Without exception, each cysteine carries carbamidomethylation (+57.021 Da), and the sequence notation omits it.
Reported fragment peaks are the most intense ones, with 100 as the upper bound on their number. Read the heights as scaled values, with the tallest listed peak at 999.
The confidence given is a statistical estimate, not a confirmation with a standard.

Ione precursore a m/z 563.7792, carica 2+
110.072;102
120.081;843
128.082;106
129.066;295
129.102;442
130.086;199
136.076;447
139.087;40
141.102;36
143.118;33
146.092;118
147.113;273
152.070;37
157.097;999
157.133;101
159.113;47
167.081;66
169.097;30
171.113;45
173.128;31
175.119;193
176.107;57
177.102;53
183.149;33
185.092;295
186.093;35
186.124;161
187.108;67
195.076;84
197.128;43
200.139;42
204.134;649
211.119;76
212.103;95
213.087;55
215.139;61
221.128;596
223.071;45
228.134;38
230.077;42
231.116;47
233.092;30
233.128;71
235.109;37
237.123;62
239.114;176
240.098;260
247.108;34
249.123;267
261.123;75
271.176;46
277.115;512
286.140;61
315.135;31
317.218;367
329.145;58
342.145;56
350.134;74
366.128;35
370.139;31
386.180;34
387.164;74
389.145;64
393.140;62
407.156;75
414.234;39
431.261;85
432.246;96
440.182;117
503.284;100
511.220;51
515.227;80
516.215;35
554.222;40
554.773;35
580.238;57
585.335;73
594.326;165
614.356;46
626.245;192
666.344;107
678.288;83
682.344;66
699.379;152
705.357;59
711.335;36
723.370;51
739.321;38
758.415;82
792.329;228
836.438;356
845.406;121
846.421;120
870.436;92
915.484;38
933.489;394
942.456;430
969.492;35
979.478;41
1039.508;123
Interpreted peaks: F immonium = 120.081, y1-H2O = 129.102, y1-NH3 = 130.086, Y immonium = 136.076, y1 = 147.113, y2-H2O = 186.124, y2-NH3 = 187.108, y2 = 204.134, b2-H2O = 239.114, b2-NH3 = 240.098, y3 = 317.218, b3-H2O = 386.180, b3-NH3 = 387.164, internal EYN-H2O = 389.145, internal EYN = 407.156, y4-NH3 = 414.234, y4 = 431.261, internal FEY = 440.182, b4-H2O = 515.227, internal FEYN = 554.222, prec-H2O++ = 554.773, y5 = 594.326, b5-H2O = 678.288, y6-H2O = 705.357, y6 = 723.370, b6-H2O = 792.329, y7 = 870.436
Leading candidate: QQFEYNIGK (almost certain)
PTMs: none
Formula: C51H75N13O16
Calculated monoisotopic mass: 1125.5455 Da
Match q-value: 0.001
Order taken from the database: none

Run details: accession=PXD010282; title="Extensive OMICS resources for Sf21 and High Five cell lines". The study covers Spodoptera frugiperda and Trichoplusia ni. Sample conditions: strain: Sf21; material: cells; extract: tryptic peptides, high pH reversed-phase prefractionated; method: MaxQuant Andromeda peak list, HCD FTMS. Proteins were subjected to digestion with trypsin. Where isotope peaks gave a fragment's charge, it was converted to its singly charged m/z.